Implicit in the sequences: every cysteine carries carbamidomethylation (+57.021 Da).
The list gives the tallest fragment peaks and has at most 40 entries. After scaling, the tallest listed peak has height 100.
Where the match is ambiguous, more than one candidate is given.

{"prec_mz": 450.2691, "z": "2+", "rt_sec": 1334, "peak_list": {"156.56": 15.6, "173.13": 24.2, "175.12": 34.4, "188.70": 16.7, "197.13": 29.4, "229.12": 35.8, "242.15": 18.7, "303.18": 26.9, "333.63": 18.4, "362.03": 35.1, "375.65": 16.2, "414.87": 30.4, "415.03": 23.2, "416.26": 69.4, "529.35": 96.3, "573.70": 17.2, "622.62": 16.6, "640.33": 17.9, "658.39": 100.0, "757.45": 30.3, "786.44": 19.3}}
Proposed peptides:
1) LQELIQR (30%)
2) IQELLQR (30%)
3) LQELLQR (30%)
Precursor neutral mass: 898.524 Da
Assigned peaks under the best match:
mz,ion
175.12,y1
242.15,b2
303.18,y2
416.26,y3
529.35,y4
658.39,y5
786.44,y6

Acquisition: The sample originates from Nicotiana benthamiana. Sample details: material: leaf; treatment: biotin labelling; extract: streptavidin enrichment of biotinylated proteins. Proteins were proteolysed with trypsin. The instrument was Q Exactive, and the fragmentation method was HCD.